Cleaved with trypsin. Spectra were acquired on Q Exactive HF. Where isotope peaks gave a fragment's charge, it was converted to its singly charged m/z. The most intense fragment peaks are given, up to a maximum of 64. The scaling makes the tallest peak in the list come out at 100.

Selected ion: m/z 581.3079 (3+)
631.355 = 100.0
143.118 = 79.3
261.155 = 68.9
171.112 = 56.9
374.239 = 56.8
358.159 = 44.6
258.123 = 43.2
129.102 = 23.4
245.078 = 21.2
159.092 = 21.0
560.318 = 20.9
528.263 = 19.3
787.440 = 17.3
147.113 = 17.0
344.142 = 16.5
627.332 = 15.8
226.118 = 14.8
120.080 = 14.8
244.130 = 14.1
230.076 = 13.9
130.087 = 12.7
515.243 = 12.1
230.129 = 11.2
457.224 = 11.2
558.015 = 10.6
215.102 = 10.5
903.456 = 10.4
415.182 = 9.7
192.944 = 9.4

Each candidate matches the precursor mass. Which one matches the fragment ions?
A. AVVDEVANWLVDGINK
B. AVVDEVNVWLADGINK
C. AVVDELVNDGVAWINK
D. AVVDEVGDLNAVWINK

The answer is AVVDELVNDGVAWINK, option C. Per candidate, the matched b and y ions number 4 for A, 4 for B, 8 for C and 5 for D.

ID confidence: 0.99
Fragment assignments: 129.10 = y1-H2O | 130.09 = y1-NH3 | 143.12 = a2 | 147.11 = y1 | 159.09 = imm. W | 171.11 = b2 | 215.10 = int(VD) | 230.08 = int(ND) | 230.13 = int(AW-CO) | 244.13 = y2-NH3 | 245.08 = int(DE) | 258.12 = int(AW) | 261.16 = y2 | 344.14 = int(VDE) | 358.16 = int(DEL) | 374.24 = y3 | 560.32 = y4 | 627.33 = b6 | 631.36 = y5 | 787.44 = y7